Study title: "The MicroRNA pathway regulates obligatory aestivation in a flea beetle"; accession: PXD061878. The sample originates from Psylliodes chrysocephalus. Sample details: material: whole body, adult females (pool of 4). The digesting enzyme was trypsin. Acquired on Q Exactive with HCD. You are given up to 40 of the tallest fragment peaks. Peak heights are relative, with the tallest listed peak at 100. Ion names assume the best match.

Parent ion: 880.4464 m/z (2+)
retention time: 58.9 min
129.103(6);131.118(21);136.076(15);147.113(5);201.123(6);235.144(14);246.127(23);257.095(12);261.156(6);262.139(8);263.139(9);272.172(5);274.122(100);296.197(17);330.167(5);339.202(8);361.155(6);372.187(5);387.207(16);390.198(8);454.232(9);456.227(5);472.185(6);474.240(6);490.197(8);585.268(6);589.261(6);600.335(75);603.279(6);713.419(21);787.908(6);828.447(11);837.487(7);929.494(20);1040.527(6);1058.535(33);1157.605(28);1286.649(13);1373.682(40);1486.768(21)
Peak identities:
y1 +K 147.113
y2 +D 262.139
y3 +Q 390.198
y5 +PL 600.335
y6 +L 713.419
y7 +D 828.447
y8 +T 929.494
y9 +E 1058.535
y10 +V 1157.605
y11 +E 1286.649
y12 +S 1373.682
y13 +I 1486.768
b2 +LC(cam) 274.122
b3 +I 387.207
b4 +S 474.240
b5 +E 603.279
y1-H2O 129.103
y3-H2O 372.187
y9-H2O 1040.527
b4-H2O 456.227
b5-H2O 585.268
a2 246.127
int. IS 201.123
int. ISE 330.167
int. PLQ 339.202
int. C(cam)IS 361.155
int. PLQD 454.232
int. C(cam)ISE 490.197
Candidate sequences:
- LC(cam)ISEVETDLPLQDK (prob. 99%)
PTMs: carbamidomethylation on C2
Formula: C75H126N18O28S
Calculated mass: 1758.8710 Da
Error: +4.1 ppm
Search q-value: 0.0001
Taxon: Psylliodes chrysocephalus
Measured neutral mass: 1758.878 Da
Order not fixed by the main ion series: L1-C2, P11-L12